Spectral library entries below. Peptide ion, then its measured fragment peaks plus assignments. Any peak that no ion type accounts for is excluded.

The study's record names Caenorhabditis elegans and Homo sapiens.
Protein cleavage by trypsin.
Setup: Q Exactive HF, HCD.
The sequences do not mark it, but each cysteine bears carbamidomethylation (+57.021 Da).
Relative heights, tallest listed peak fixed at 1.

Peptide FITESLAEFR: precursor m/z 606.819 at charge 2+
84.045, int 0.03 (immonium E-H2O)
86.097, int 1.00 (immonium L/I)
102.056, int 0.06 (immonium E)
120.081, int 0.82 (immonium F)
158.093, int 0.03 (y1-NH3)
173.129, int 0.02 (internal-SL-CO)
175.119, int 0.14 (y1)
187.143, int 0.02 (internal-IT-CO)
197.129, int 0.19 (internal-IT-H2O)
201.124, int 0.03 (internal-SL)
203.103, int 0.09 (internal-TE-CO)
213.086, int 0.03 (internal-TE-H2O)
215.139, int 0.06 (internal-IT)
231.098, int 0.09 (internal-TE)
233.165, int 0.99 (a2)
261.160, int 0.20 (b2)
300.120, int 0.04 (internal-TES-H2O)
305.161, int 0.06 (y2-NH3)
318.129, int 0.04 (internal-TES)
318.180, int 0.02 (y5++)
322.187, int 0.24 (y2)
344.195, int 0.04 (b3-H2O)
362.208, int 0.04 (b3)
434.204, int 0.02 (y3-NH3)
451.229, int 0.04 (y3)
522.267, int 0.13 (y4)
635.353, int 0.11 (y5)
722.386, int 0.34 (y6)
833.419, int 0.03 (y7-H2O)
851.428, int 0.15 (y7)
934.467, int 0.03 (y8-H2O)
952.476, int 0.71 (y8)
1065.550, int 0.03 (y9)
Probability correct: 99%

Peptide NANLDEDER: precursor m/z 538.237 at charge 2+
84.045, int 0.11 (immonium E-H2O)
86.097, int 0.54 (immonium L/I)
87.056, int 0.21 (a1)
88.040, int 0.23 (immonium D)
102.055, int 0.12 (immonium E)
112.087, int 0.12 (immonium R-NH3)
129.113, int 0.05 (immonium R)
157.108, int 0.04 (y1-H2O)
158.093, int 0.71 (a2)
169.059, int 0.07 (b2-NH3)
175.119, int 1.00 (y1)
186.087, int 0.34 (b2)
287.133, int 0.04 (y2-NH3)
300.133, int 0.10 (b3)
304.162, int 0.42 (y2)
402.159, int 0.04 (y3-NH3)
419.185, int 0.04 (y3)
530.218, int 0.05 (y4-H2O)
548.230, int 0.15 (y4)
663.258, int 0.22 (y5)
776.338, int 0.13 (y6)
890.379, int 0.18 (y7)
Probability correct: 99%

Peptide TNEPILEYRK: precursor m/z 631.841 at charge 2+
102.056, int 0.38 (immonium E)
129.103, int 1.00 (y1-H2O)
130.087, int 0.45 (y1-NH3)
136.076, int 0.67 (immonium Y)
147.113, int 0.79 (y1)
199.072, int 0.27 (b2-NH3)
216.098, int 0.92 (b2)
328.113, int 0.16 (b3-NH3)
345.140, int 0.21 (b3)
459.773, int 0.22 (y7++)
466.276, int 0.18 (y3)
595.324, int 0.20 (y4)
623.326, int 0.39 (prec-NH3++)
708.408, int 0.25 (y5)
821.486, int 0.13 (y6)
918.545, int 0.64 (y7)
1047.577, int 0.12 (y8)
Probability correct: 99%

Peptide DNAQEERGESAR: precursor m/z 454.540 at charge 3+
101.072, int 0.13 (immonium Q)
102.055, int 0.16 (immonium E)
112.087, int 0.12 (immonium R-NH3)
131.082, int 0.06 (internal-SA-CO)
141.066, int 0.07 (internal-SA-H2O)
158.092, int 0.22 (y1-NH3)
159.077, int 0.08 (internal-SA)
175.119, int 0.76 (y1)
186.088, int 0.05 (internal-NA)
200.103, int 0.08 (internal-AQ)
202.083, int 0.14 (a2)
212.067, int 0.13 (b2-H2O)
213.051, int 0.19 (b2-NH3)
229.132, int 0.07 (y2-NH3)
230.077, int 0.47 (b2)
246.156, int 0.08 (y2)
283.104, int 0.13 (b3-H2O)
284.086, int 0.09 (b3-NH3)
301.115, int 0.18 (b3)
333.188, int 0.20 (y3)
338.181, int 0.26 (y6++)
393.697, int 0.08 (y7-H2O++)
402.702, int 0.55 (y7++)
458.220, int 0.17 (y8-H2O++)
467.223, int 0.83 (y8++)
472.217, int 0.05 (internal-EERG)
519.251, int 0.17 (y5)
522.246, int 0.13 (y9-H2O++)
522.740, int 0.61 (y9-NH3++)
531.253, int 0.51 (y9++)
566.771, int 1.00 (y10++)
615.279, int 0.12 (y11-NH3++)
623.792, int 0.05 (y11++)
Probability correct: 99%

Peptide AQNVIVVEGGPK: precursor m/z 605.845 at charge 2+
84.045, int 0.17 (immonium E-H2O)
84.081, int 0.34 (immonium K-NH3)
86.097, int 1.00 (immonium L/I)
87.056, int 0.13 (immonium N)
101.071, int 0.26 (immonium Q)
102.055, int 0.19 (immonium E)
129.102, int 0.55 (y1-H2O)
130.087, int 0.32 (y1-NH3)
147.113, int 0.53 (y1)
172.108, int 0.06 (a2)
183.077, int 0.26 (b2-NH3)
200.103, int 0.74 (b2)
212.104, int 0.08 (internal-GGP)
226.154, int 0.08 (y2-H2O)
244.166, int 0.14 (y2)
297.120, int 0.08 (b3-NH3)
301.187, int 0.11 (y3)
314.146, int 0.36 (b3)
327.203, int 0.09 (internal-NVI)
358.210, int 0.25 (y4)
385.220, int 0.09 (a4)
413.213, int 0.08 (b4)
487.251, int 0.21 (y5)
586.325, int 0.21 (y6)
685.391, int 0.39 (y7)
798.478, int 0.50 (y8)
897.541, int 0.09 (y9)
1011.590, int 0.28 (y10)
Probability correct: 99%